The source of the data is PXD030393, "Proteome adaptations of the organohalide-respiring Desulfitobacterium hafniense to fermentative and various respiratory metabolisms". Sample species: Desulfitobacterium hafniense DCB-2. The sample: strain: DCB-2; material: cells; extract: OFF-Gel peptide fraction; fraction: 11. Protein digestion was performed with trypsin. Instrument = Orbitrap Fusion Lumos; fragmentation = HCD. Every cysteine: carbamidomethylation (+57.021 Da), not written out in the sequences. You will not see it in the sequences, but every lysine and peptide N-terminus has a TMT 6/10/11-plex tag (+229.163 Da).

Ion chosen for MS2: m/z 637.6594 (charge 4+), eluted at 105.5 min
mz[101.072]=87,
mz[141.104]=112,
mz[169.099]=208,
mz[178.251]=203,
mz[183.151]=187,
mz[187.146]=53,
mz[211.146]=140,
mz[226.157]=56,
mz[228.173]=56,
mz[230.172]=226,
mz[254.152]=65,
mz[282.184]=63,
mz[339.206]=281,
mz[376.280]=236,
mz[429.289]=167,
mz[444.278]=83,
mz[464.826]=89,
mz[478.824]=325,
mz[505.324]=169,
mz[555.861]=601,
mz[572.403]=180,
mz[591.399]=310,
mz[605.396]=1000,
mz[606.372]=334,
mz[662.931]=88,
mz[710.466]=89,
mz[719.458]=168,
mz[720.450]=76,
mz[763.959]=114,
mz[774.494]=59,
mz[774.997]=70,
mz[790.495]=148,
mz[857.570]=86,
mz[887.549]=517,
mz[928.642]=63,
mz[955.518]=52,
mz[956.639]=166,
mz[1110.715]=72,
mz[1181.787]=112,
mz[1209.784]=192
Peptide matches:
1. KGVNVPGVPIQLPAITEK, very high
Chemical formula: C109[13C]12H206N25[15N]3O30
Calculated monoisotopic mass: 2546.5768 Da
Precursor error: +12.4 ppm
Matched intensity: 83%
Backbone bonds with an ion: 12 of 17
Precursor neutral mass: 2546.608 Da
Ion assignments: 605.396 is b8^2, 555.861 is b7^2, 887.549 is y6, 606.372 is y3, 478.824 is b5^2, 339.206 is internal PIQ, 376.280 is y1, 230.172 is whole tag, 169.099 is internal PA, 1209.784 is b8, 183.151 is internal PI-CO, 505.324 is y2, 719.458 is y4, 429.289 is b4^2, 956.639 is b5, 790.495 is y5, 211.146 is internal PI, 1181.787 is a8, 141.104 is internal PA-CO, 710.466 is b10^2, 101.072 is imm. Q, 857.570 is b4, 444.278 is y6^2, 1110.715 is b7, 774.997 is b11^2 M+1, 254.152 is internal VPG, 282.184 is internal LPA, 928.642 is a5, 774.494 is b11^2